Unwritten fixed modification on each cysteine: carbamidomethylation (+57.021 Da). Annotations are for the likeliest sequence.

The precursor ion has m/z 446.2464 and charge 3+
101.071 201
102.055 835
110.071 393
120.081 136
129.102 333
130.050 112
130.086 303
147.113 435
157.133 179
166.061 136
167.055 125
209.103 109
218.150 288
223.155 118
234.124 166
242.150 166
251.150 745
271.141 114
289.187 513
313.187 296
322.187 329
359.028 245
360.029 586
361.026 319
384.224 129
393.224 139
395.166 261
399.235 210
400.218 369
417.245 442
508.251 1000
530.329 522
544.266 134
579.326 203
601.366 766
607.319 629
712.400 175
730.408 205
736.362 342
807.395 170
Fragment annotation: 147.113 (y1+), 218.150 (y2+), 289.187 (y3+), 417.245 (y4+), 530.329 (y5+), 601.366 (y6+), 730.408 (y7+), 251.150 (b2+), 322.187 (b3+), 393.224 (b4+), 508.251 (b5+), 607.319 (b6+), 736.362 (b7+), 807.395 (b8+), 129.102 (y1-H2O+), 130.086 (y1-NH3+), 399.235 (y4-H2O+), 400.218 (y4-NH3+), 712.400 (y7-H2O+), 223.155 (a2+), 579.326 (a6+), 209.103 (internal HA), 242.150 (internal LQ), 271.141 (internal QAA), 313.187 (internal ALQ), 384.224 (internal ALQA), 395.166 (internal HAAD), 101.071 (immonium Q), 102.055 (immonium E), 110.071 (immonium H)
Possible identities:
  LHAADVEALQAAK | 99%
Elemental formula: C58H97N17O19 | Protein match: Nucleoprotein TPR (TPR, P12270) | Position in protein: 1088-1100 | Protein's organism: Homo sapiens | Precursor neutral mass: 1335.717 Da | Stretches of unproven order: L1-H2

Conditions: The material is from Homo sapiens. Sample conditions: method: Q Exactive, LC-MS/MS. Fragmentation mode: HCD.